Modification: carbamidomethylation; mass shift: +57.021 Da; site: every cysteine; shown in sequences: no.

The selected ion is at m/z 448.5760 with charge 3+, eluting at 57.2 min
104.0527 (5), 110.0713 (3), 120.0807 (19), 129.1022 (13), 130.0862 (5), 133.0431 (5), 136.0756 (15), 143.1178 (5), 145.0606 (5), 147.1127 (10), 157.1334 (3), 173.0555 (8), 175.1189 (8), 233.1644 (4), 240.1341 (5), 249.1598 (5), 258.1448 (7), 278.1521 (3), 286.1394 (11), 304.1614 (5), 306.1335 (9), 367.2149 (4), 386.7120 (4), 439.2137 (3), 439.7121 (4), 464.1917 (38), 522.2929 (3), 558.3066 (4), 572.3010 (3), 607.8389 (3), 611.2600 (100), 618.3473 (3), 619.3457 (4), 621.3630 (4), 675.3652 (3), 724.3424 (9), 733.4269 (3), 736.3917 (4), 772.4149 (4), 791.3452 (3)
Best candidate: TDGKGLPFLHMK [90%]
Formula: C61H98N16O16S; Calculated mass: 1342.7067 Da; Matched intensity: 20%; Cleavages seen: 4 of 11; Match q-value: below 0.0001; Precursor neutral mass: 1342.706 Da
Peak assignments:
* 104.0527 = immonium M
* 110.0713 = immonium H
* 120.0807 = immonium F
* 129.1022 = y1-H2O
* 130.0862 = y1-NH3
* 147.1127 = y1
* 278.1521 = y2
* 386.7120 = y6++
* 572.3010 = b6
* 675.3652 = y5
* 772.4149 = y6
Probable co-eluting peptide: DGLFCER, 2+, precursor 448.70. Ions: b2 173.0555, y1 175.1189, b3 286.1394, y2 304.1614, y3 464.1917, y4 611.2600, y5 724.3424

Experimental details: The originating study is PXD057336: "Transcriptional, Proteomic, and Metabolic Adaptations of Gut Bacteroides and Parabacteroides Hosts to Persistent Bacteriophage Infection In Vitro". Proteins were subjected to digestion with trypsin. MS/MS on Orbitrap Exploris 480, fragmentation by HCD.